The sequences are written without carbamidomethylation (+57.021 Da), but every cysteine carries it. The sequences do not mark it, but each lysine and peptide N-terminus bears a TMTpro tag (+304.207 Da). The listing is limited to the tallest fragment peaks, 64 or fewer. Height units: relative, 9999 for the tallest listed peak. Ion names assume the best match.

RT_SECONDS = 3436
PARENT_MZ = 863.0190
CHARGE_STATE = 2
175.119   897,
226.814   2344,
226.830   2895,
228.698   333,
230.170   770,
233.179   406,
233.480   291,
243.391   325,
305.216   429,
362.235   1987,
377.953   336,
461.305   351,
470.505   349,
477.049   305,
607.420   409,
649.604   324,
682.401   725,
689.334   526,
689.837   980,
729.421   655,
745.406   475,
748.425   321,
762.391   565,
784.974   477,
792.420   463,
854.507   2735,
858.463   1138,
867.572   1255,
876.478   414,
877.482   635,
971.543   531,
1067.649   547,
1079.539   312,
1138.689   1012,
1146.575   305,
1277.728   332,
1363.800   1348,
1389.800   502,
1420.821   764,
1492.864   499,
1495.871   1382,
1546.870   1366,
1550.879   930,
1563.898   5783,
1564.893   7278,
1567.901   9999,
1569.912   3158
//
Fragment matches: y(1) 175.119, y(2) 607.420, y(4) 867.572, y(6) 1067.649, y(7) 1138.689, y(9) 1363.800, y(9)++ 682.401, b(1) 362.235, b(5) 729.421, b(6) 858.463, b(7) 971.543, parent-NH3++ 854.507, whole tag 305.216
Ranking:
1. GPQAAEIFKR (99%)
Calculated mass: 1724.0230 Da
Share of listed intensity explained: 23%
Bond coverage: 8 of 9
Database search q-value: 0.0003
Measured neutral mass: 1724.023 Da

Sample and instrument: Protease for the digest: trypsin. Mass spectrometer: Orbitrap Fusion Lumos.